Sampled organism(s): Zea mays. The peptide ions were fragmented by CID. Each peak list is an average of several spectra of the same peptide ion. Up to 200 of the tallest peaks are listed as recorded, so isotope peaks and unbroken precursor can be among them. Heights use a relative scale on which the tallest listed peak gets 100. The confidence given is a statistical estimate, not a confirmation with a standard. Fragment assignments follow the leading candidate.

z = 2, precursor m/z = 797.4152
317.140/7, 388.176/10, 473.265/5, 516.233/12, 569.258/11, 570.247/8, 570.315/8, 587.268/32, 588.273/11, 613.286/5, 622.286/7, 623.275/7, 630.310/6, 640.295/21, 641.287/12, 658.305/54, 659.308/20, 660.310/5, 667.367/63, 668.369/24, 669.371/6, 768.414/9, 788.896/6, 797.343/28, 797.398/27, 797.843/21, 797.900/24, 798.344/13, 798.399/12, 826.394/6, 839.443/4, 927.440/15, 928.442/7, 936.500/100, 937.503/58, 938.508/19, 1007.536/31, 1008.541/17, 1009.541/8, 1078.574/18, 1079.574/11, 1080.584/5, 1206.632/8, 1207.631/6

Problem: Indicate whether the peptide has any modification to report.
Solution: Nope.

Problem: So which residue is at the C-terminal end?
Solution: That is lysine (K).

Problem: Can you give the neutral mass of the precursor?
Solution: By the relation M = (m/z − 1.00728) × 2, M is 1592.816 Da.

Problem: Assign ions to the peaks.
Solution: 473.265 is y5+, 570.315 is y6+, 667.367 is y7+, 768.414 is y8+, 839.443 is y9+, 936.500 is y10+, 1007.536 is y11+, 1078.574 is y12+, 1206.632 is y13+, 317.140 is b4+, 388.176 is b5+, 516.233 is b6+, 587.268 is b7+, 658.305 is b8+, 826.394 is b10+, 927.440 is b11+, 569.258 is b7-H2O+, 570.247 is b7-NH3+, 640.295 is b8-H2O+, 630.310 is a8+, 798.399 is a10+, 788.896 is precursor-NH3++, 797.398 is precursor++, 588.273 is b7+ isotope, 659.308 is b8+ isotope, 660.310 is b8+ 2nd isotope, 668.369 is y7+ isotope, 669.371 is y7+ 2nd isotope, 797.900 is precursor++ isotope, 928.442 is b11+ isotope, 937.503 is y10+ isotope, 938.508 is y10+ 2nd isotope, 1008.541 is y11+ isotope, 1009.541 is y11+ 2nd isotope, 1079.574 is y12+ isotope, 1080.584 is y12+ 2nd isotope, 1207.631 is y13+ isotope

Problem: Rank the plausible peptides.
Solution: SSAAAQAAPATPPPATGK
Estimated confidence: 0.99

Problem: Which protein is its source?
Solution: ATP synthase subunit beta, mitochondrial (ATPB, P19023), residues 49 to 66.

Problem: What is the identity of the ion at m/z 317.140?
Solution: What appears at m/z 317.140 is b4+, namely the first 4 residues (SSAA), charge 1+.